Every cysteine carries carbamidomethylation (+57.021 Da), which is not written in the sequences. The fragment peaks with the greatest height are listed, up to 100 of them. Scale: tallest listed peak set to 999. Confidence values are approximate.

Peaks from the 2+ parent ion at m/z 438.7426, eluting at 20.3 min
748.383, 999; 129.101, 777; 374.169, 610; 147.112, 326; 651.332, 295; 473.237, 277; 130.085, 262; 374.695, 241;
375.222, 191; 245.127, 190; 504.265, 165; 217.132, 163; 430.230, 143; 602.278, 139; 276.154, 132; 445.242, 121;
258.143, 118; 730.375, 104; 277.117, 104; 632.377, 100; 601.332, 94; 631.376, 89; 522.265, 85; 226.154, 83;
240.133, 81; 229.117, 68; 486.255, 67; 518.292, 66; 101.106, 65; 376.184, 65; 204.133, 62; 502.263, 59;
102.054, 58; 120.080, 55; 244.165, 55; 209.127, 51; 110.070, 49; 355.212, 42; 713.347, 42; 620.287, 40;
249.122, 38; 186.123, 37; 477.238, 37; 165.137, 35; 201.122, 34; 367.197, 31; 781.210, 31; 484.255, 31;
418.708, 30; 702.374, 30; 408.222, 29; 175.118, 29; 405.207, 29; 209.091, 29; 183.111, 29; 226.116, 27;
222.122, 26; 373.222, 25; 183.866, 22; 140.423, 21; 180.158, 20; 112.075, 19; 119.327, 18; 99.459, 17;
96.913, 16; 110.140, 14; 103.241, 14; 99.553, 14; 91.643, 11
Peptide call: KPFEVEK, very high
Mods: none
Molecular formula: C41H65N9O12
Precursor error: -5.3 ppm
Matched intensity: 82%
Bond coverage: 6 of 6
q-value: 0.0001
Protein's organism: Flavobacterium johnsoniae
Precursor neutral mass: 875.471 Da
Peaks accounted for:
| m/z | ion |
|---|---|
| 147.112 | y1 |
| 276.154 | y2 |
| 375.222 | y3 |
| 504.265 | y4 |
| 651.332 | y5 |
| 748.383 | y6 |
| 374.695 | y6 2+ |
| 226.154 | b2 |
| 373.222 | b3 |
| 502.263 | b4 |
| 601.332 | b5 |
| 730.375 | b6 |
| 129.101 | y1-H2O |
| 130.085 | y1-NH3 |
| 258.143 | y2-H2O |
| 486.255 | y4-H2O |
| 209.127 | b2-NH3 |
| 355.212 | b3-H2O |
| 484.255 | b4-H2O |
| 713.347 | b6-NH3 |
| 101.106 | a1 |
| 702.374 | a6 |
| 430.230 | precursor-NH3 2+ |
| 201.122 | int EV-CO |
| 217.132 | int PF-CO |
| 229.117 | int EV |
| 245.127 | int PF |
| 249.122 | int FE-CO |
| 277.117 | int FE |
| 374.169 | int PFE |
| 376.184 | int FEV |
| 473.237 | int PFEV |
| 602.278 | int PFEVE |
| 102.054 | E immonium |
| 120.080 | F immonium |

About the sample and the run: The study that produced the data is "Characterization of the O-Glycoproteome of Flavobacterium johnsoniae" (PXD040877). The sample material stems from Flavobacterium johnsoniae UW101. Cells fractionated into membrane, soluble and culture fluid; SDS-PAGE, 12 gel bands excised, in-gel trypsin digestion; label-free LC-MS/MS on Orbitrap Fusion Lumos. The sample: strain: UW101; material: soluble fraction; extract: SDS-PAGE gel bands, trypsin digest. The protein sample was treated with trypsin for digestion. Note that the instrument was Orbitrap Fusion Lumos.